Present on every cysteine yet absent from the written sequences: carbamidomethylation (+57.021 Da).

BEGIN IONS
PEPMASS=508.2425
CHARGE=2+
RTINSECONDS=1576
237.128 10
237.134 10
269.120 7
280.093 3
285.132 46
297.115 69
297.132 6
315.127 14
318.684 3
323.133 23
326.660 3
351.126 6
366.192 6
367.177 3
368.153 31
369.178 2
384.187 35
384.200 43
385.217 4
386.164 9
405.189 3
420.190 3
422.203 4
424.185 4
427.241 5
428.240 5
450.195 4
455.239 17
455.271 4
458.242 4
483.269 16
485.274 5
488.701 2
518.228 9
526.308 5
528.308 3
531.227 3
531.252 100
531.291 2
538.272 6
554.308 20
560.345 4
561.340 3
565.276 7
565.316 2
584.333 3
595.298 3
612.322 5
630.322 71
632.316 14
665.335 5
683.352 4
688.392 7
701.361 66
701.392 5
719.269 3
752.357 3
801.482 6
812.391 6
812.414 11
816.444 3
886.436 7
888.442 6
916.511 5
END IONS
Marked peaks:
237.134 → int(HV)
285.132 → int(FH)
297.115 → b3-H2O
315.127 → b3
368.153 → b4-H2O
384.187 → y3
384.200 → int(VFH)
386.164 → b4
455.239 → int(AVFH)
483.269 → int(VFHV)
531.252 → y4
612.322 → y5-H2O
630.322 → y5
683.352 → y6-H2O
701.361 → y6
812.391 → y7-NH3
886.436 → y8
Sequences that fit: {"EGQAVFHVE": "99%"}
Monoisotopic mass: 1014.4771 Da | Precursor mass error: -6.5 ppm | Explained intensity: 68% | Bonds covered: 5 of 8 | From protein: Protein-export protein SecB (secB, B8GW20) | Position in protein: 80-88

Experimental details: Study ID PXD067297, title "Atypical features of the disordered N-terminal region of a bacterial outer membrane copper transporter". The biological material was derived from Caulobacter vibrioides NA1000. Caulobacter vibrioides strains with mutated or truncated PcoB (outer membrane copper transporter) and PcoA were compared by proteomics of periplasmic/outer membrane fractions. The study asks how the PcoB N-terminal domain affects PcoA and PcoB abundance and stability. Sample details: strain: NA1000; medium: PYE. Digested with trypsin. The data come from timsTOF Pro.